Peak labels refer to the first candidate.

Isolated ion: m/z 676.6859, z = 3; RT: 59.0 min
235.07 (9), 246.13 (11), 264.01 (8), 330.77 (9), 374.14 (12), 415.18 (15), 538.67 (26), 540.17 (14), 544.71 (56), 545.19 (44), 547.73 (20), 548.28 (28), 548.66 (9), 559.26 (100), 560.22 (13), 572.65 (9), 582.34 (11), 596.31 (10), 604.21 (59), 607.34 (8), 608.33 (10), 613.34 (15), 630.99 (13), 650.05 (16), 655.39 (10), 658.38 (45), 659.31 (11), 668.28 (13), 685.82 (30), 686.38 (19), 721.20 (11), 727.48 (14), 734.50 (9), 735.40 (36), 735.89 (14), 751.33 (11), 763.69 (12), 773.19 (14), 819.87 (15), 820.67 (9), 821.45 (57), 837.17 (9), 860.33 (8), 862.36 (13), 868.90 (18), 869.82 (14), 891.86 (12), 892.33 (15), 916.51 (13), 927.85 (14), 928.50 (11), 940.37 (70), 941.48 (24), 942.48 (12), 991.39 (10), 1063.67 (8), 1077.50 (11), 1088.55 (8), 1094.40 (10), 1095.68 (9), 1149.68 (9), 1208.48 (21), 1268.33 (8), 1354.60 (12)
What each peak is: 246.13 = y2 | 374.14 = y3 | 559.26 = y5 | 658.38 = y6 | 821.45 = y7 | 991.39 = y9 | 1088.55 = y10 | 544.71 = y10^2 | 734.50 = y13^2 | 868.90 = y16^2 | 940.37 = b8 | 1094.40 = b10 | 547.73 = b10^2 | 604.21 = b11^2 | 685.82 = b12^2 | 735.40 = b13^2 | 892.33 = b16^2 | 927.85 = b17^2 | 916.51 = y8-H2O | 264.01 = a2 | 560.22 = y5+i | 659.31 = y6+i | 941.48 = b8+i
Plausible peptides:
1. (cam)-SFVAVHNQPGLYVGQQAR, probability 80%

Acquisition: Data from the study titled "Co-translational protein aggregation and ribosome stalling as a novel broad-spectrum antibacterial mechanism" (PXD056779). Taxonomy: Escherichia coli. Experimental condition: material: cells. Enzymatic digestion was performed using trypsin. The measurements were made on LTQ Orbitrap Elite. Fragments were measured at unit resolution, so match them within 0.5 m/z.